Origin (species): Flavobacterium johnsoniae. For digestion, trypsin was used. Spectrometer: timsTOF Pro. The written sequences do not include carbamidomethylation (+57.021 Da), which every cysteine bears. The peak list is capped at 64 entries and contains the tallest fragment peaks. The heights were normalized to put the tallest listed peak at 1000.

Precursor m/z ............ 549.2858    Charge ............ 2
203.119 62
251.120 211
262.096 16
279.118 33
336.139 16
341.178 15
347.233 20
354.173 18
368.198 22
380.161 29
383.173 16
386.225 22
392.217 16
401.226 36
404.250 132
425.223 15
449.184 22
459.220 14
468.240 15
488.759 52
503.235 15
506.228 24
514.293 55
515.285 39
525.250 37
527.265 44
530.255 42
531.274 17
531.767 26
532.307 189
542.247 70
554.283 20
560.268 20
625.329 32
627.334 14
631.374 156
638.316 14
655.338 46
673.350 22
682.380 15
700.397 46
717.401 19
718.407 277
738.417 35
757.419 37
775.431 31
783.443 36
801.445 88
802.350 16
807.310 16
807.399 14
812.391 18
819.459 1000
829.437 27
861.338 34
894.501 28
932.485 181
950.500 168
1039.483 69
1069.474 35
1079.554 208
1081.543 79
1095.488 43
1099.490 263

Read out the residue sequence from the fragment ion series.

Precursor (2+) at m/z 549.2858: neutral mass 1096.557 Da.

Reading from the C-terminal end, the y series starts at water plus a proton (19.018):
y ion 347.233: +328.215 = a stretch of undetermined residues
y ion 404.250: +57.017 = G
y ion 532.307: +128.057 = Q
y ion 631.374: +99.067 = V
y ion 718.407: +87.033 = S
y ion 819.459: +101.052 = T
y ion 950.500: +131.041 = M
Subtract the last y ion from the whole peptide (MH+): 147.06 = F

b ladder as read from the N-terminus, with a proton (1.007) as the base:
b2 279.118: +278.111 = a gap, perhaps F + M
b3 380.161: +101.043 = T

That gives FMTSVQG(328.215 Da); these steps do not settle the rest.

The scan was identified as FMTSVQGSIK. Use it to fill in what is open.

328.215: SIK, 328.211 by calculation
Peptide mass: 1096.559 Da (calculated).

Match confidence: 0.99
Fragment annotation:
251.120  a2+
279.118  b2+
347.233  y3+
380.161  b3+
401.226  y8-H2O++
404.250  y4+
449.184  b4-H2O+
514.293  y5-H2O+
515.285  y5-NH3+
532.307  y5+
631.374  y6+
700.397  y7-H2O+
718.407  y7+
801.445  y8-H2O+
819.459  y8+
932.485  y9-H2O+
950.500  y9+